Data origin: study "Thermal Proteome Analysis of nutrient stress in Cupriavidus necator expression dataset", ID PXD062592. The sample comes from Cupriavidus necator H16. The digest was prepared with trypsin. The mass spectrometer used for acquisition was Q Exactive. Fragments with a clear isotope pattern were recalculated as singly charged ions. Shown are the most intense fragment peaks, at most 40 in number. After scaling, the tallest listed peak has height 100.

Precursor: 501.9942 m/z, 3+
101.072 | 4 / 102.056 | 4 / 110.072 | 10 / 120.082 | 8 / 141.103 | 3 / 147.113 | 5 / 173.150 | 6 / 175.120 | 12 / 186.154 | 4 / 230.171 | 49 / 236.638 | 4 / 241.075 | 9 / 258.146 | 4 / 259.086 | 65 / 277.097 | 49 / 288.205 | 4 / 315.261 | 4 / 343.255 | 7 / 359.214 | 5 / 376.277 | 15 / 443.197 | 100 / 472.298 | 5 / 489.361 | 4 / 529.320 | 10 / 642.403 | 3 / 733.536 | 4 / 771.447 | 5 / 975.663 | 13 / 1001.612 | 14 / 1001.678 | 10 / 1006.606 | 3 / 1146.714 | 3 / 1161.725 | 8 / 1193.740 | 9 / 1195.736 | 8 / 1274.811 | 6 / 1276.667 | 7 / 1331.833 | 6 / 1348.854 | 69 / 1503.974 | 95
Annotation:
102.056,imm E
230.171,cleaved tag
315.261,a1
343.255,b1
376.277,y1
529.320,b3
642.403,b4
733.536,y2
771.447,b5
975.663,y4
1161.725,y6
1503.974,p
Matches: {"(tmt)-LADIEK(tmt)K(tmt)": "good"}
Mass error: -2.2 ppm | Matched intensity: 33% | Bonds covered: 5 of 6 | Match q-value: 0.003 | Protein match: Dihydrolipoyllysine-residue succinyltransferase component of 2-oxoglutarate dehydrogenase complex (sucB, P52993) | Order not fixed by the main ion series: A2-D3